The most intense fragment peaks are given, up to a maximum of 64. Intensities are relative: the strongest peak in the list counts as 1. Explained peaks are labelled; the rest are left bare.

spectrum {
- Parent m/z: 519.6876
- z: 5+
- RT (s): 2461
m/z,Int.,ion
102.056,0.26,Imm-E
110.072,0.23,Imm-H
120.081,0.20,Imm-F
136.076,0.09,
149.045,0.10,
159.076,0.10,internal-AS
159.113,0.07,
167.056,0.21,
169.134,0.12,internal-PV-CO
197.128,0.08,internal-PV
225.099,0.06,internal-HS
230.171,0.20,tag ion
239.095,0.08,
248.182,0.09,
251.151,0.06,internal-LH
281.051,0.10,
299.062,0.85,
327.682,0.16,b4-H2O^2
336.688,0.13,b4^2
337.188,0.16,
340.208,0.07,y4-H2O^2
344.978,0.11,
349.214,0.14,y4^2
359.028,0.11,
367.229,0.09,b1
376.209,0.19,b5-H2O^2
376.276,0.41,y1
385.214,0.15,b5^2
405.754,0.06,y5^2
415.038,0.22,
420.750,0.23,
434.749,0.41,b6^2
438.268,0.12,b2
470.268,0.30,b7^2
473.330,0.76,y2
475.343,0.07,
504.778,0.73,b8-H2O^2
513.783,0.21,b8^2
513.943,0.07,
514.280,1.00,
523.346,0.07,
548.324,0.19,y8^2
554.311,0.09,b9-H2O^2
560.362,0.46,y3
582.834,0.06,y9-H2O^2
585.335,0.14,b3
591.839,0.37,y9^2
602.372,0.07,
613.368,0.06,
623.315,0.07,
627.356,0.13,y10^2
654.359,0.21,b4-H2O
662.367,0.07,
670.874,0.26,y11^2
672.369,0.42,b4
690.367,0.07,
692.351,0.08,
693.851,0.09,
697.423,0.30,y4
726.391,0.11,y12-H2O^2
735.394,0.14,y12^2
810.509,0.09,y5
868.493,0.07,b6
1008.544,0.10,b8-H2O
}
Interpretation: (tmt)-HAFSPVASVESASGEVLHSPK(tmt)
Reliability: almost certain
PTMs: a TMT 6/10/11-plex tag on the N-terminus and a TMT 6/10/11-plex tag on K21
Calculated monoisotopic mass: 2593.3906 Da
Precursor mass error: +4.2 ppm
Share of listed intensity explained: 67%
Cleavages seen: 18 of 20
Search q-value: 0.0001
Taxon: Rattus norvegicus

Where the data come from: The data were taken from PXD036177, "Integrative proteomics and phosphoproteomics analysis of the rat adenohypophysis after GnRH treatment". Species: Rattus norvegicus. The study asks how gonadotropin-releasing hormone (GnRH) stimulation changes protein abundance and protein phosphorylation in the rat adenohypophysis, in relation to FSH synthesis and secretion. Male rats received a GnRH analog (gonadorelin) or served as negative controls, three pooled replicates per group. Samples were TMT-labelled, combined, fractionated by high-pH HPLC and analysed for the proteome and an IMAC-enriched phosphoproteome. Sample conditions: material: adenohypophysis; multiplexed conditions: negative control and GnRH (gonadorelin) treated. Proteolysis was carried out with trypsin. The fragmentation method was HCD, and the measurements were made on Q Exactive HF.